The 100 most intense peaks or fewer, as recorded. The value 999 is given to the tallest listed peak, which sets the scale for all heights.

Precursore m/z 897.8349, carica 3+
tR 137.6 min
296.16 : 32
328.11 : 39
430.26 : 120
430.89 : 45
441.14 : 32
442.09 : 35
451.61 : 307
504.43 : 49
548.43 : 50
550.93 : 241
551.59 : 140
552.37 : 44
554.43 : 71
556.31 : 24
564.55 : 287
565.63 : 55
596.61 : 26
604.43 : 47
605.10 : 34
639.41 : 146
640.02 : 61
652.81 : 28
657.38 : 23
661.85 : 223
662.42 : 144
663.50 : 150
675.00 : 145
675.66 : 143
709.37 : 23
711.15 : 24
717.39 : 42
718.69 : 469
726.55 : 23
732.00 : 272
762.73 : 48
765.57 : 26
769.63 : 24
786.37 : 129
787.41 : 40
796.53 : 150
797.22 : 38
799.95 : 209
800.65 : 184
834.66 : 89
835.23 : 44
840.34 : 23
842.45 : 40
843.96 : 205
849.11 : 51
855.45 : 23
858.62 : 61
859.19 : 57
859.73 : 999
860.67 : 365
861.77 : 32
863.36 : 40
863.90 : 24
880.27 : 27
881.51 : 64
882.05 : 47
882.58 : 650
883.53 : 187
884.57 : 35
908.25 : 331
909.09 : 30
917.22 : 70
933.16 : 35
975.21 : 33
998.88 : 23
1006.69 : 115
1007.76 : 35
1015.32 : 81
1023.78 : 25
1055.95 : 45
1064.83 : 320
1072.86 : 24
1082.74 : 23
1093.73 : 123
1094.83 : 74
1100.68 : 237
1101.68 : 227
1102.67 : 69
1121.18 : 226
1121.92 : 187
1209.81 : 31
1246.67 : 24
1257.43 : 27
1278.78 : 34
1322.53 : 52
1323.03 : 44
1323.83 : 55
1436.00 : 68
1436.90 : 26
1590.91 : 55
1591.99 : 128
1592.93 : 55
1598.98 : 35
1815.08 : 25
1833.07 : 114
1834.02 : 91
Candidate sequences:
- [TMTpro]-GNSYGVPDDLLYSFPVVIK[TMTpro] (confidence 99%)
Mods: a TMTpro tag on the N-terminus and a TMTpro tag on K19; Formula: C114[13C]14H197N23[15N]4O35; Calculated monoisotopic mass: 2690.4816 Da; Intensity explained: 54%; Protein match: Malate dehydrogenase, cytoplasmic (Mdh1, P14152); Position in protein: 275-293; Taxon: Mus musculus; Measured neutral mass: 2690.483 Da; Stretches of unproven order: G1-Y4, G5-V6, P7-D9
Fragment assignments: y1 (451.61); y2 (564.55); y3 (663.50); y4 (762.73); y5 (859.73); y6 (1006.69); y7 (1093.73); b4 (726.55); b6 (882.58); b9 (1209.81); b10 2+ (661.85); b11 (1436.00); b11 2+ (718.69); b12 (1598.98); b14 (1833.07); b14 2+ (917.22); b16 2+ (1015.32); b17 2+ (1064.83); b18 2+ (1121.18); b5-H2O (765.57); b13-H2O 2+ (834.66); b14-H2O 2+ (908.25); b12 2+ or y11 2+ (799.95); y2 iso1 (565.63); y5 iso1 (860.67); b6 iso1 (883.53); y6 iso1 (1007.76); y7 iso1 (1094.83); b11 iso1 (1436.90); b14 iso1 (1834.02)

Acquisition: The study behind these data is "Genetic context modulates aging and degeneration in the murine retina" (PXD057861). Taxonomy: Mus musculus. Recorded for this sample: material: retina; mixed conditions: nine mouse strains at 4, 12 and 18 months, both sexes, plus pooled carrier channel. Protease for the digest: trypsin. Peptides were fragmented with CID and the spectra were recorded on Orbitrap Eclipse. Low-resolution MS/MS; allow 0.5 m/z on fragment masses.